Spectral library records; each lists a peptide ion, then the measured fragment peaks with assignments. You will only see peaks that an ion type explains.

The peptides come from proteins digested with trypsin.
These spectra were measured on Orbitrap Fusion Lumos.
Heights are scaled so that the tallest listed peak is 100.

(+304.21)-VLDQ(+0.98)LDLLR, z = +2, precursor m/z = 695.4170
	175.118 / 49 y1
	305.213 / 24 intact tag
	358.158 / 12 LDQ(+0.98) internal
	376.288 / 18 a1
	401.286 / 100 y3
	404.283 / 15 b1
	629.396 / 31 y5
	632.392 / 32 b3
	758.440 / 83 y6
	761.435 / 25 b4
	986.548 / 19 y8
	989.546 / 68 b6
	1102.627 / 26 b7
Reliability: 99%

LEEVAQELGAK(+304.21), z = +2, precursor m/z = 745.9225
	200.102 / 7 AQ internal
	215.139 / 14 a2
	243.133 / 30 b2
	258.108 / 6 QE internal
	259.092 / 8 EE internal
	299.171 / 4 VAQ internal
	305.214 / 6 intact tag
	329.145 / 8 AQE internal
	340.150 / 8 EEV-H2O internal
	354.165 / 7 b3-H2O
	358.160 / 9 EEV internal
	371.191 / 3 QEL internal
	372.176 / 50 b3
	428.212 / 5 EVAQ internal
	429.197 / 3 EEVA internal
	442.230 / 3 AQEL internal
	443.249 / 4 a4
	451.320 / 46 y1
	466.279 / 6 y6-H2O++
	471.244 / 10 b4
	522.357 / 28 y2
	542.281 / 6 b5
	579.378 / 100 y3
	670.339 / 3 b6
	692.462 / 58 y4
	799.381 / 6 b7
	803.495 / 10 y5-H2O
	821.504 / 29 y5
	931.552 / 5 y6-H2O
	932.536 / 14 y6-NH3
	949.565 / 15 y6
	1020.599 / 22 y7
Reliability: 99%

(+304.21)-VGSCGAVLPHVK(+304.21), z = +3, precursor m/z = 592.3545
	344.226 / 44 y3++
	392.753 / 43 y4++
	404.282 / 16 b1
	451.319 / 63 y1
	548.336 / 5 b3
	550.387 / 77 y2
	613.337 / 4 b10++
	651.344 / 4 b4
	687.446 / 26 y3
	708.366 / 33 b5
	779.402 / 100 b6
	784.498 / 68 y4
	850.476 / 8 a7
	878.470 / 80 b7
	963.559 / 4 a8
	991.554 / 32 b8
Reliability: 99%

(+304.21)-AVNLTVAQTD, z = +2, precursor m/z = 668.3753
	217.081 / 10 y2-H2O
	235.092 / 18 y2
	305.214 / 26 intact tag
	345.140 / 17 y3-H2O
	376.251 / 37 b1
	475.320 / 41 b2
	589.362 / 100 b3
	674.451 / 8 a4
	702.445 / 47 b4
	785.482 / 57 b5-H2O
	803.493 / 49 b5
	884.553 / 9 b6-H2O
	902.567 / 10 b6
	973.602 / 10 b7
Reliability: 99%